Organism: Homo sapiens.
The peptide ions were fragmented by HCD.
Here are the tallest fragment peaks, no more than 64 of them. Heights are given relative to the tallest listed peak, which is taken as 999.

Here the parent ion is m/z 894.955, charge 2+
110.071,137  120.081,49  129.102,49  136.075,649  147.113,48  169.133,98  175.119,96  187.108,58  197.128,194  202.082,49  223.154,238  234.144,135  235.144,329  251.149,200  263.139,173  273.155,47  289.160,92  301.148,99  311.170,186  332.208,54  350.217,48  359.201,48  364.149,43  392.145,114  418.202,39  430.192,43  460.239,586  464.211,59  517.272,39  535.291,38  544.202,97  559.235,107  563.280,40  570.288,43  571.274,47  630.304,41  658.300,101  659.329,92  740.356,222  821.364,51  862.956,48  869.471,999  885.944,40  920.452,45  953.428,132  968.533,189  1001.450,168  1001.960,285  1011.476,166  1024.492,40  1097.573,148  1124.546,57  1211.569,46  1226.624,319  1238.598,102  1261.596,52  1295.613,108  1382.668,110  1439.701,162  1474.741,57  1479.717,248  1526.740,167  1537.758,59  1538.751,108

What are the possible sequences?
YVSGGVEEVPLAQPESK, 99%

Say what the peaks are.
m/z 129.102: y1-H2O
m/z 136.075: Y immonium
m/z 147.113: y1
m/z 169.133: int(VP-CO)
m/z 187.108: int(VS)
m/z 197.128: int(VP)
m/z 202.082: int(SGG)
m/z 234.144: y2
m/z 235.144: a2
m/z 263.139: b2
m/z 301.148: int(VSGG)
m/z 460.239: y4
m/z 464.211: b5
m/z 563.280: b6
m/z 570.288: y5-H2O
m/z 571.274: y5-NH3
m/z 659.329: y6
m/z 821.364: b8
m/z 869.471: y8
m/z 885.944: precursor-H2O^2
m/z 968.533: y9
m/z 1097.573: y10
m/z 1226.624: y11
m/z 1537.758: b15-H2O
m/z 1538.751: b15-H2O M+1

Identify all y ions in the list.
y1, y2, y4, y6, y8, y9, y10 and y11.